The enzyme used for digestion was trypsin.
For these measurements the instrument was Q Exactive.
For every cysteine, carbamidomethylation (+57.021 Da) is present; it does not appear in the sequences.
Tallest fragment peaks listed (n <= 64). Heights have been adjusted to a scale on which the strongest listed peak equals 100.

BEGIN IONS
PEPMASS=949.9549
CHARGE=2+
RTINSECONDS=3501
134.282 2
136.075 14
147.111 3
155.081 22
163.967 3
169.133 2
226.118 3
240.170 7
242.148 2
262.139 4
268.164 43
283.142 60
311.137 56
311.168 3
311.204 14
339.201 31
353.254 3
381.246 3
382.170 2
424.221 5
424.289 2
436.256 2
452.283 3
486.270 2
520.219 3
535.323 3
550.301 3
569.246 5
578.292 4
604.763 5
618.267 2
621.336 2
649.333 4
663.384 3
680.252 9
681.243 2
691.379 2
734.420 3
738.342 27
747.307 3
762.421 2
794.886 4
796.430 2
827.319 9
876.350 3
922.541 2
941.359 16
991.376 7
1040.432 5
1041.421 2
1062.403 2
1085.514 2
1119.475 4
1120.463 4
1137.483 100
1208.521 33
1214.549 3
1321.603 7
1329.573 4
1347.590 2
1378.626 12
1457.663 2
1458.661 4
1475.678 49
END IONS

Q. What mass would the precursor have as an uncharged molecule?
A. Take the m/z, subtract 1.00728, multiply what remains by 2, and you get 1897.895 Da.

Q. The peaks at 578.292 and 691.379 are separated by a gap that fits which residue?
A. Measured gap 113.087 versus residue mass 113.084: a match to leucine or isoleucine (L/I).

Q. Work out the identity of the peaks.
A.
147.111 → y1 +K
262.139 → y2 +D
520.219 → y4 +EE
680.252 → y5 +C
827.319 → y6 +F
941.359 → y7 +N
1040.432 → y8 +V
1137.483 → y9 +P
569.246 → y9^2+
1208.521 → y10 +A
604.763 → y10^2+
1321.603 → y11 +L
1378.626 → y12 +G
1475.678 → y13 +P
738.342 → y13^2+
794.886 → y14^2+ +L
311.137 → b2 +FY
424.221 → b3 +L
578.292 → b5 +PG
691.379 → b6 +L
762.421 → b7 +A
1119.475 → y9-H2O
1120.463 → y9-NH3
1457.663 → y13-H2O
1458.661 → y13-NH3
283.142 → a2
550.301 → a5
663.384 → a6
734.420 → a7
155.081 → int(PG)
242.148 → int(GLA)
268.164 → int(LPG)
311.168 → int(PVN)
339.201 → int(PGLA)
381.246 → int(LPGL)
436.256 → int(PGLAP)
535.323 → int(PGLAPV)
618.267 → int(PVNFC)
747.307 → int(PVNFCE)
136.075 → Imm-Y

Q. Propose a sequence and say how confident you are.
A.
  FYLPGLAPVNFCEEDK: 0.99

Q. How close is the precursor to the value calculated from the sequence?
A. Theory gives m/z 949.9533; the error is then +1.7 ppm.